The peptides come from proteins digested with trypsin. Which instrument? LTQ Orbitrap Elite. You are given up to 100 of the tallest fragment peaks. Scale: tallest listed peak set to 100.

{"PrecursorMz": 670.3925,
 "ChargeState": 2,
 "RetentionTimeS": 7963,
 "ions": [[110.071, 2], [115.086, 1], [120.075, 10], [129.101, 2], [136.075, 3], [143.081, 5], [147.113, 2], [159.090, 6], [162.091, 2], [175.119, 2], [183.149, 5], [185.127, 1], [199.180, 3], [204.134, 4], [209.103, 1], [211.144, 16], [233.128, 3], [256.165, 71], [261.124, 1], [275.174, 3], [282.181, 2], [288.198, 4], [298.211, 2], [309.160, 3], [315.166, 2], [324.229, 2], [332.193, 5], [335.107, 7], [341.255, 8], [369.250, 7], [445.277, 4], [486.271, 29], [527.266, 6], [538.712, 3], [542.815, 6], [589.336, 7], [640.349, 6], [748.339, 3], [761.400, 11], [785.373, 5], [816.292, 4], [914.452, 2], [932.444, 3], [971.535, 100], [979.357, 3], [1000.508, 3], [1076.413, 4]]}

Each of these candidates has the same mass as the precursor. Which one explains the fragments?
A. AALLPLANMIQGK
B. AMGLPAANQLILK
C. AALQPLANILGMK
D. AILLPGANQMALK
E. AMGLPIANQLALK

Option A. Matched fragment ions of the b and y series: 11 for A, 1 for B, 4 for C, 3 for D and 1 for E.

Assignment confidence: 0.99
Peak labels:
y1	147.113
y2	204.134
y3	332.193
y4	445.277
y7	761.400
y9	971.535
y9 2+	486.271
y10 2+	542.815
b2	143.081
b3	256.165
b4	369.250
y1-H2O	129.101
y3-NH3	315.166
a2	115.086
a4	341.255
int LP-CO	183.149
int AL	185.127
int LP	211.144
int PLA	282.181
int ALL	298.211
int LLP	324.229
int PLANM	527.266
int PLANMI	640.349